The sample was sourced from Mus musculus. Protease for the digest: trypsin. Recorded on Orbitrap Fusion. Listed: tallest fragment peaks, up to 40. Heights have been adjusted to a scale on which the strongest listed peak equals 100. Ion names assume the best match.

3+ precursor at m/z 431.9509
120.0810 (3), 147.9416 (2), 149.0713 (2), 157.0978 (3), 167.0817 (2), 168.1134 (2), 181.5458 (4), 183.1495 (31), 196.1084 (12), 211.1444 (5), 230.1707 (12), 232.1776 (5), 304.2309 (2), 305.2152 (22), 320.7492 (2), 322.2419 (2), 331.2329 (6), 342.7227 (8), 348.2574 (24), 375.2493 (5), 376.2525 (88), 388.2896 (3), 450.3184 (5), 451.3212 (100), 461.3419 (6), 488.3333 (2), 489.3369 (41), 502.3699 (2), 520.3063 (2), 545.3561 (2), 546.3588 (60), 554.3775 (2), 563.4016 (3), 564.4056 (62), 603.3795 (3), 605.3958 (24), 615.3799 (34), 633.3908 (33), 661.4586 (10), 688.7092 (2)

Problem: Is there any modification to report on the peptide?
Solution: Yes, it has a TMTpro tag on the N-terminus and a TMTpro tag on K7.

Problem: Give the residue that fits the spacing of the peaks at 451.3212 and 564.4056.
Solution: The two peaks differ by 113.0844; this matches leucine or isoleucine (L/I), residue mass 113.0841.

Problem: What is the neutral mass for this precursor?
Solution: The neutral mass is 1292.831 Da, from (m/z − 1.00728) × 3.

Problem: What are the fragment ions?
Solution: y(1) = 451.3212 | y(2) = 564.4056 | y(3) = 661.4586 | y(3)++ = 331.2329 | b(1) = 376.2525 | b(2) = 489.3369 | b(3) = 546.3588 | b(4) = 633.3908 | b(4)-H2O = 615.3799 | a(1) = 348.2574 | a(2) = 461.3419 | a(4) = 605.3958 | internal PL-CO = 183.1495 | internal PL = 211.1444 | intact tag = 305.2152

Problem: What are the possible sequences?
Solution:
1. [TMTpro]-ALGSPLK[TMTpro] (confidence 98%)